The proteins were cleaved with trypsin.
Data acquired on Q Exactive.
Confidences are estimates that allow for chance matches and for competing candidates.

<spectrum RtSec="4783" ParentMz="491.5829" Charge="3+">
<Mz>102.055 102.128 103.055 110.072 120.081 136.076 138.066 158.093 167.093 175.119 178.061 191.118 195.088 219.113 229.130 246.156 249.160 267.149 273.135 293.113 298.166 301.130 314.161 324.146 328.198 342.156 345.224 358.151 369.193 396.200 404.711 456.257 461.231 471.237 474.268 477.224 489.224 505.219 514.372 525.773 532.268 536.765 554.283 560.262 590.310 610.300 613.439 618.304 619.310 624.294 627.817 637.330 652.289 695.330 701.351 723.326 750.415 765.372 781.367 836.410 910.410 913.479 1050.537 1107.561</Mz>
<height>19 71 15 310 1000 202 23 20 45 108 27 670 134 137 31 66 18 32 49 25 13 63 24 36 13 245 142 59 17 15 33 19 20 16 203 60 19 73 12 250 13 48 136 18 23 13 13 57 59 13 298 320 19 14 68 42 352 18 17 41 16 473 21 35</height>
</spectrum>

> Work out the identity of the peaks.
102.06: E immonium, 110.07: H immonium, 120.08: F immonium, 136.08: Y immonium, 158.09: y1-NH3, 167.09: int. GH-CO, 175.12: y1, 191.12: a2, 195.09: int. GH, 219.11: b2, 229.13: y2-NH3, 246.16: y2, 273.14: int. HY-CO, 293.11: int. YE, 301.13: int. HY, 328.20: y3-NH3, 342.16: int. FGH, 345.22: y3, 358.15: int. GHY, 456.26: y4-H2O, 471.24: int. GHYL, 474.27: y4, 489.22: int. FFGH, 505.22: int. FGHY, 525.77: y8++, 532.27: a5, 554.28: y9++, 560.26: b5, 627.82: y10++, 637.33: y5, 695.33: a6, 701.35: y11++, 723.33: b6, 750.42: y6, 836.41: b7, 913.48: y7, 1050.54: y8, 1107.56: y9

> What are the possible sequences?
AFFGHYLYEVAR (confidence 99%)